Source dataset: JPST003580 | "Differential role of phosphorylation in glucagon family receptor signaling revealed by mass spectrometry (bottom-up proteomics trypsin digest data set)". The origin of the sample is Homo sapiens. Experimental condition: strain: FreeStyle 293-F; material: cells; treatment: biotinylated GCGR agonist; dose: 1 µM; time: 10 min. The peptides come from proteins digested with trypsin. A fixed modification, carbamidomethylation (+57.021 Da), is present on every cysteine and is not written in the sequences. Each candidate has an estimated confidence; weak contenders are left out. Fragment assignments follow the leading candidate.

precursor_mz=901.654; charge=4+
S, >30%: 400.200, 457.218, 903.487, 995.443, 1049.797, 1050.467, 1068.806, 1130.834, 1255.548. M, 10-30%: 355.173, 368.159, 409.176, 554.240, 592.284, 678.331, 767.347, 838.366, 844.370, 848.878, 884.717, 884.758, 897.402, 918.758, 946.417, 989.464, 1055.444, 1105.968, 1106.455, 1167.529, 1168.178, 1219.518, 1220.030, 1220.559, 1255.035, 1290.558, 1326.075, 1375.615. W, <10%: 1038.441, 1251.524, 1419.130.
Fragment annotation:
* 368.159 = int. GYF
* 400.200 = b3
* 457.218 = b4
* 554.240 = int. WGYF
* 767.347 = b6
* 897.402 = p-NH3++++
* 946.417 = y26+++
* 995.443 = y27+++
* 1049.797 = y28+++
* 1055.444 = y8
* 1068.806 = y29+++
* 1105.968 = y18++
* 1130.834 = y30+++
* 1219.518 = y21++
* 1220.030 = y21++ 13C
* 1255.035 = y22++
* 1255.548 = y22++ 13C
* 1290.558 = y23++
* 1326.075 = y24++
* 1375.615 = y25++
* 1419.130 = y26++
Proposed sequence: NVWGYFSVAAAGGLHEFADSQFGHCFSWGENR
Confidence: 0.90
Modifications: only the fixed ones; Formula: C164H219N45O47S; Monoisotopic mass: 3602.5851 Da; Share of listed intensity explained: 68%; Backbone bonds with an ion: 12 of 31; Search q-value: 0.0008; Precursor neutral mass: 3602.587 Da